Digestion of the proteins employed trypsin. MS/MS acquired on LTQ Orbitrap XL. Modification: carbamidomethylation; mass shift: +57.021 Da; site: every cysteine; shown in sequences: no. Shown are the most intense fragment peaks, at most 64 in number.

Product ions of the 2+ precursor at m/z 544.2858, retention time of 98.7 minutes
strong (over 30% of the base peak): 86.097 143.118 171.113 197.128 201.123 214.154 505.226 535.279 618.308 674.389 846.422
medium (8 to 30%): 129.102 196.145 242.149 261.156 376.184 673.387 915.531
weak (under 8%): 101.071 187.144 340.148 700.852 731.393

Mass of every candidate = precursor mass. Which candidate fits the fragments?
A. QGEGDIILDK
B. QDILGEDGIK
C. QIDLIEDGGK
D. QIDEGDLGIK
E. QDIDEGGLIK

It is C, QIDLIEDGGK. Matched b and y ions by option: 0 for A, 2 for B, 7 for C, 3 for D and 1 for E.

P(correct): 99%
Fragment annotation:
Imm-L/I 86.097
a1 101.071
y1-H2O 129.102
a2 214.154
b2 242.149
y3 261.156
b3-NH3 340.148
y4 376.184
y5 505.226
parent-H2O^2+ 535.279
y6 618.308
y7 731.393
y8 846.422